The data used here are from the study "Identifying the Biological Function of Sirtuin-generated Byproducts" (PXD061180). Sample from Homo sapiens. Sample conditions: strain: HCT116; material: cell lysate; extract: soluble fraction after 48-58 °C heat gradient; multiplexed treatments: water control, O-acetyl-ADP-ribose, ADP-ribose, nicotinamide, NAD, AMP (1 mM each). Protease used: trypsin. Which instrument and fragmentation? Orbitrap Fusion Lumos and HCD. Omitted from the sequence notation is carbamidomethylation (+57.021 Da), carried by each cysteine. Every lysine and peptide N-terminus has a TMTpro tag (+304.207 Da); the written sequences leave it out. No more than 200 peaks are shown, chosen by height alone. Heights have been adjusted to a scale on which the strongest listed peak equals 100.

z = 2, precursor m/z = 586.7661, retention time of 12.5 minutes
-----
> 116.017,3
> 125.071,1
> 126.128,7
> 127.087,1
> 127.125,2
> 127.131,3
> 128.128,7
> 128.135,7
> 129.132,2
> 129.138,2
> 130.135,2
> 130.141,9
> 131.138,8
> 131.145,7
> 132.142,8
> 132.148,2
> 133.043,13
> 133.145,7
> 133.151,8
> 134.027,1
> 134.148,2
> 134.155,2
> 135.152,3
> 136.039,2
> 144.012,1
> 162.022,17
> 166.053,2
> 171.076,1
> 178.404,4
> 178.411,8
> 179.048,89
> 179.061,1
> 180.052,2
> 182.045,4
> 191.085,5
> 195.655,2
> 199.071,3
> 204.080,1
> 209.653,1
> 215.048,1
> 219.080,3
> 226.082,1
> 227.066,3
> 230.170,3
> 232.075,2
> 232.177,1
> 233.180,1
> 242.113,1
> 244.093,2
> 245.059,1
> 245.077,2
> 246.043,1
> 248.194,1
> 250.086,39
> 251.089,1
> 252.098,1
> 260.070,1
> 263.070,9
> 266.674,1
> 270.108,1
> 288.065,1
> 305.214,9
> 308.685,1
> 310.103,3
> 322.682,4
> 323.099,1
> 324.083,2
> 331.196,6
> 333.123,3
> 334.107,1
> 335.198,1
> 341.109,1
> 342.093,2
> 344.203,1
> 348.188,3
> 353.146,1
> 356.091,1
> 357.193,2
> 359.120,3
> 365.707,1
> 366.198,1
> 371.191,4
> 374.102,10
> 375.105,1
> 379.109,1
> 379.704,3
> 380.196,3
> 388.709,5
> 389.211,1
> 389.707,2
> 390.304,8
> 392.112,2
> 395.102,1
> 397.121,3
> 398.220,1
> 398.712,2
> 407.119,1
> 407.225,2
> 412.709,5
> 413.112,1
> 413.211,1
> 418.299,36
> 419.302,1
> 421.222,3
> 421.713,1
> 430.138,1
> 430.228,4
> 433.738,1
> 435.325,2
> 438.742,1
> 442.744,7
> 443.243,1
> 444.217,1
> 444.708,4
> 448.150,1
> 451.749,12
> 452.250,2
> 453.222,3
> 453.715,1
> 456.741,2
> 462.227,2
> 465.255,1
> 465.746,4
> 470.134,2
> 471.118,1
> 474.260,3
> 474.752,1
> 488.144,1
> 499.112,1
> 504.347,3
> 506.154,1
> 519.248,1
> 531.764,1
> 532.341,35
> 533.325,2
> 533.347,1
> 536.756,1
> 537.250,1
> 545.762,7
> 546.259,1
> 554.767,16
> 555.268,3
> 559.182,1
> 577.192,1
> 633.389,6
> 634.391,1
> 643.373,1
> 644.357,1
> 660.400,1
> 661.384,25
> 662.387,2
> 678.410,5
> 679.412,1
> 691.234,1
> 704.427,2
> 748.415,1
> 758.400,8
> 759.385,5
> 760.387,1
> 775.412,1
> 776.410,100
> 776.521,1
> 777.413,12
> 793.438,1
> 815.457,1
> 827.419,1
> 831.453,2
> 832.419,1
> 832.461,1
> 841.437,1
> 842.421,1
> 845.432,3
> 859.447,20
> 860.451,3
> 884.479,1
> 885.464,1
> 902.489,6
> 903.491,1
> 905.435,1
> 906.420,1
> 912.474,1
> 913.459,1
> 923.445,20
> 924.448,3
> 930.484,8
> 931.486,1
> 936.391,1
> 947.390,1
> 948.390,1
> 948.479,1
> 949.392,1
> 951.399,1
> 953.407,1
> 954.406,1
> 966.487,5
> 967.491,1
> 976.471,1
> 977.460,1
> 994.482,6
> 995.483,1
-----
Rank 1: LNEDM(ox)AC
Confidence: very high, 99%
Formula: C40[13C]7H78N10[15N]2O18S2
Calculated monoisotopic mass: 1171.5174 Da
Share of listed intensity explained: 73%
Bond coverage: 6 of 6
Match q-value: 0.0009
Species: Homo sapiens
Specificity: one end was not made by the enzyme
Residues whose order the peaks leave open: none
Interpreted peaks:
- tag reporter, 126.128
- tag reporter, 127.125
- tag reporter, 127.131
- tag reporter, 128.128
- tag reporter, 128.135
- tag reporter, 129.132
- tag reporter, 129.138
- tag reporter, 130.135
- tag reporter, 130.141
- tag reporter, 131.138
- tag reporter, 131.145
- tag reporter, 132.142
- tag reporter, 132.148
- imm. C(cam), 133.043
- tag reporter, 133.145
- tag reporter, 133.151
- tag reporter, 134.148
- tag reporter, 134.155
- tag reporter, 135.152
- y(1), 179.048
- y(1) 13C, 180.052
- int M(ox)A-CO, 191.085
- int M(ox)A, 219.080
- int NE-H2O, 226.082
- int ED-H2O, 227.066
- y(2)-H2O, 232.075
- int NE, 244.093
- int ED, 245.077
- y(2), 250.086
- y(2) 13C, 251.089
- int DM(ox), 263.070
- tag ion, 305.214
- y(3)-CH4SO, 333.123
- int DM(ox)A, 334.107
- int NED-H2O, 341.109
- int NED, 359.120
- int EDM(ox)-H2O, 374.102
- int EDM(ox)-H2O 13C, 375.105
- y(3)-H2O, 379.109
- a(1), 390.304
- int EDM(ox), 392.112
- y(3), 397.121
- b(1), 418.299
- b(1) 13C, 419.302
- y(4)-CH4SO, 448.150
- a(2), 504.347
- int NEDM(ox), 506.154
- b(2), 532.341
- b(2) 13C, 533.347
- parent-CH4SO++, 554.767
- parent-CH4SO++ 13C, 555.268
- y(5)-CH4SO, 577.192
- a(3), 633.389
- a(3) 13C, 634.391
- b(3)-H2O, 643.373
- b(3)-NH3, 644.357
- b(3), 661.384
- b(3) 13C, 662.387
- y(6)-CH4SO, 691.234
- a(4), 748.415
- b(4)-H2O, 758.400
- b(4)-NH3, 759.385
- b(4)-NH3 13C, 760.387
- b(4), 776.410
- b(4) 13C, 777.413
- b(5)-CH4SO, 859.447
- b(5)-CH4SO 13C, 860.451
- b(5)-H2O, 905.435
- b(5)-NH3, 906.420
- b(5), 923.445
- b(5) 13C, 924.448
- b(6)-CH4SO, 930.484
- b(6)-CH4SO 13C, 931.486
- a(6), 966.487
- a(6) 13C, 967.491
- b(6)-H2O, 976.471
- b(6)-NH3, 977.460
- b(6), 994.482
- b(6) 13C, 995.483